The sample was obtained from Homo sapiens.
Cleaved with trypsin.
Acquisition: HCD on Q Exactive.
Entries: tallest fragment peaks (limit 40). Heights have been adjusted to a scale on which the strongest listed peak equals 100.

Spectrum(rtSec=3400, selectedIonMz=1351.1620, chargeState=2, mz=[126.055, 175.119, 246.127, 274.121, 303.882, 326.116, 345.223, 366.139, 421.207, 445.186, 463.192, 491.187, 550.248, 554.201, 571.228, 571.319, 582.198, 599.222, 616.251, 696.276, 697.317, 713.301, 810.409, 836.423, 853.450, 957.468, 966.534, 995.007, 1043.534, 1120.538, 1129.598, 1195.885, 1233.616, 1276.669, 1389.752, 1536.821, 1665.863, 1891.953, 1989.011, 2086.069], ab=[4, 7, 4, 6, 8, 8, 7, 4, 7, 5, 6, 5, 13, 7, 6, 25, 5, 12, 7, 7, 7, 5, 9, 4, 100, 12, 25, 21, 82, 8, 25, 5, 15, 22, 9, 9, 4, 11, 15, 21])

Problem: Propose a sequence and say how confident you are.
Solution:
- C[Carbamidomethyl]LGNGNPPPEEFLFYLPGQPEGIR, probability 99%

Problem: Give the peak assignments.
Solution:
* 853.450 = y8
* 1043.534 = y18++
* 571.319 = y5
* 966.534 = y9
* 1129.598 = y10
* 1276.669 = y11
* 2086.069 = y18
* 995.007 = y17++
* 1989.011 = y17
* 550.248 = int. PPPEE
* 599.222 = b6-NH3
* 1891.953 = y16
* 1389.752 = y12
* 1536.821 = y13
* 616.251 = b6
* 345.223 = y3
* 697.317 = int. PPPEEF
* 421.207 = int. PPPE
* 696.276 = b7-NH3
* 175.119 = y1
* 274.121 = b2
* 713.301 = b7
* 445.186 = b4
* 836.423 = y8-NH3
* 246.127 = a2
* 1665.863 = y14

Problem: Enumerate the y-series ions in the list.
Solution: y1, y3, y5, y8, y9, y10, y11, y12, y13, y14, y16, y17 and y18.

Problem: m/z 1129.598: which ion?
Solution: The peak at m/z 1129.598 is the ion y10, which here means the last 10 residues (YLPGQPEGIR), charge 1+.